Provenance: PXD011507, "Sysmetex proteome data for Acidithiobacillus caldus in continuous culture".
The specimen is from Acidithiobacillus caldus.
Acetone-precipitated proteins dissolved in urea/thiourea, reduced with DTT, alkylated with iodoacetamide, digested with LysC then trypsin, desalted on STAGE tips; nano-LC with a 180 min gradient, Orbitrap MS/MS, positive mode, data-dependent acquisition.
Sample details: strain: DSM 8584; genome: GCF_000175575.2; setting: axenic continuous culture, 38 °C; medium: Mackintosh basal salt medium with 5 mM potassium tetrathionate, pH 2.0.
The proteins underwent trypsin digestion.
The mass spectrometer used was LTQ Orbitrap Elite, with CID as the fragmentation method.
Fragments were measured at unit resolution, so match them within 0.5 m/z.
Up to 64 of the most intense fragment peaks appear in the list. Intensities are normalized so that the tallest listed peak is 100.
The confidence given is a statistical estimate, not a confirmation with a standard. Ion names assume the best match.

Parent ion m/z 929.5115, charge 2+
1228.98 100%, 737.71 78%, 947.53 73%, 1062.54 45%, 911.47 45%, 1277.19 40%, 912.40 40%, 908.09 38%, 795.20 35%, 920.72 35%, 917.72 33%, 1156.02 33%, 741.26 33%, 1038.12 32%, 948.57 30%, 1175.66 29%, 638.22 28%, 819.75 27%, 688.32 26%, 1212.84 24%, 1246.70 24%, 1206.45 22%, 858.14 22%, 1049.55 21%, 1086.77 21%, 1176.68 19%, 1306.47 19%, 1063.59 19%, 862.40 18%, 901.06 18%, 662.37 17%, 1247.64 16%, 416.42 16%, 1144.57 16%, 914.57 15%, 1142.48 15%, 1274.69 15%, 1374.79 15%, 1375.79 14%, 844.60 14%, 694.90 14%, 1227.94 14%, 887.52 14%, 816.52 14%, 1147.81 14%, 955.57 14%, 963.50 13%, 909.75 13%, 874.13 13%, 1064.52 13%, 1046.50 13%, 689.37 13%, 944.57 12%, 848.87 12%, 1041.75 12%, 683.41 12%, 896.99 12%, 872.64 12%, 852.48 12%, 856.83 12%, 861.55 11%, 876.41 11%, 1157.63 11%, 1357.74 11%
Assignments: y3 416.42; y5 662.37; b7 683.41; y13++ 737.71; y14++ 795.20; y15++ 844.60; b9 911.47; p-H2O++ 920.72; y8 947.53; y8 M+1 948.57; y9 1062.54; y9 M+1 1063.59; y10-H2O 1157.63; y10 1175.66; y10 M+1 1176.68; y11 1246.70; y11 M+1 1247.64; y12-NH3 1357.74; y12 1374.79; y12 M+1 1375.79
Proposed sequence: LGVDVQALDTALMDRLK, 99%
Modifications: none
Elemental formula: C80H140N22O26S
Precursor mass error: +2.9 ppm
Observed mass: 1857.008 Da